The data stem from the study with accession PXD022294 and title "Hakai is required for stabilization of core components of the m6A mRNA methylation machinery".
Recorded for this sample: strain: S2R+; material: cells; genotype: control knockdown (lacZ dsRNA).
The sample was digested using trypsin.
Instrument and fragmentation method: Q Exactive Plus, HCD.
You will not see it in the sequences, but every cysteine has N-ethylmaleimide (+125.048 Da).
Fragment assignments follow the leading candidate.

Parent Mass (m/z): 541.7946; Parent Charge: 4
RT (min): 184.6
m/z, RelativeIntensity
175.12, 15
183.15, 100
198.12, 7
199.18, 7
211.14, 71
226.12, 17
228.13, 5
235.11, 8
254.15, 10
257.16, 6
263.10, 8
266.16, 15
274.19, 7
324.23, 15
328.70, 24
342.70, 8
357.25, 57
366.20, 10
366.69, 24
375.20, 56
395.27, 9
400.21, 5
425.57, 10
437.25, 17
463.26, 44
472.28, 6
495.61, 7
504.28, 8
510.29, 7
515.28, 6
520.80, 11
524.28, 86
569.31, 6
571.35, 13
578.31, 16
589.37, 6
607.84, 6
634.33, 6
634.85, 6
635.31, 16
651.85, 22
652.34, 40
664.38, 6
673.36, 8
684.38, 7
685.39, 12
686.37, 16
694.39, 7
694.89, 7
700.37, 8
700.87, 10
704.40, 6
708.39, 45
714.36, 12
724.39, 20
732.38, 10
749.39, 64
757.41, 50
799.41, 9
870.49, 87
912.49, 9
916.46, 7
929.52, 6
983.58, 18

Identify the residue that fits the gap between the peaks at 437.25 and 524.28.
That is a gap of 87.03, so it matches serine (S) (residue mass 87.03).

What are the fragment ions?
175.12 (y1 +R), 274.19 (y2 +V), 437.25 (y3 +Y), 524.28 (y4 +S), 652.34 (y5 +Q), 749.39 (y6 +P), 375.20 (y6 2+), 266.16 (b2 +HK), 684.38 (b6), 342.70 (b6 2+), 799.41 (b7 +D), 400.21 (b7 2+), 912.49 (b8 +L), 520.80 (b9 2+ +K), 578.31 (b10 2+ +D), 651.85 (b11 2+ +F), 708.39 (b12 2+ +L), 257.16 (y2-NH3), 634.33 (y5-H2O), 635.31 (y5-NH3), 366.20 (y6-H2O 2+), 366.69 (y6-NH3 2+), 569.31 (b10-H2O 2+), 183.15 (int. LP-CO), 198.12 (int. PQ-CO), 211.14 (int. LP), 226.12 (int. PQ), 235.11 (int. DF-CO), 263.10 (int. DF), 504.28 (int. LKDF)

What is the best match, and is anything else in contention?
HKTGFLDLKDFLPQSYVR
Confidence: near certain

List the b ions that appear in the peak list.
b2, b6, b7, b8, b9, b10, b11 and b12.

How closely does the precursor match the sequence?
The m/z calculates to 541.7942, so the error is +0.7 ppm.